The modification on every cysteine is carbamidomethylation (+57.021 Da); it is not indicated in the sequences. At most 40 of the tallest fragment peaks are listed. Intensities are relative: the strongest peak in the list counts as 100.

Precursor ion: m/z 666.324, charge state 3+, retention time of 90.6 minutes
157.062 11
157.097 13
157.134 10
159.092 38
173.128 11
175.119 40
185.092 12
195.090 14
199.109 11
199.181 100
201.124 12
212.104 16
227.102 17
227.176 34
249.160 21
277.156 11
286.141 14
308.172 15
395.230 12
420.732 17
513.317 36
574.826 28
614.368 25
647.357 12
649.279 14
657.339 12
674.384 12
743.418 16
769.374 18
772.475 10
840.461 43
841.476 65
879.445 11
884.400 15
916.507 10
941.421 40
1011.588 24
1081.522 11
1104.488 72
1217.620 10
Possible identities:
1. VGEWELAAEGDPETPLQR (confidence 0.90)
From protein: Dynactin subunit 2 (101735731, A0A8R1WKY0)
Organism: Bombyx mori
Neutral mass: 1995.950 Da
Marked peaks:
- y1, 175.119
- y4, 513.317
- y5, 614.368
- y6, 743.418
- y7, 840.461
- y7^2, 420.732
- b2, 157.097
- b3, 286.141
- imm(W), 159.092
Likely also present: IIYGDSTADTFK/2 at m/z 665.83, with b2 227.176, y3 395.230, y7 769.374, y8 884.400, y9 941.421, y10 1104.488

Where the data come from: Sample origin: Bombyx mori. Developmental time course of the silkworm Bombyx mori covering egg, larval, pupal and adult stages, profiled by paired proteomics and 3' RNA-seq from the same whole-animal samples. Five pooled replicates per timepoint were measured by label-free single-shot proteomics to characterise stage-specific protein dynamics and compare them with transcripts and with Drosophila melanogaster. Sample details: material: whole animal; time: egg, freshly laid (white); stage: egg. The proteins underwent trypsin digestion. These are HCD spectra acquired on Orbitrap Exploris 480.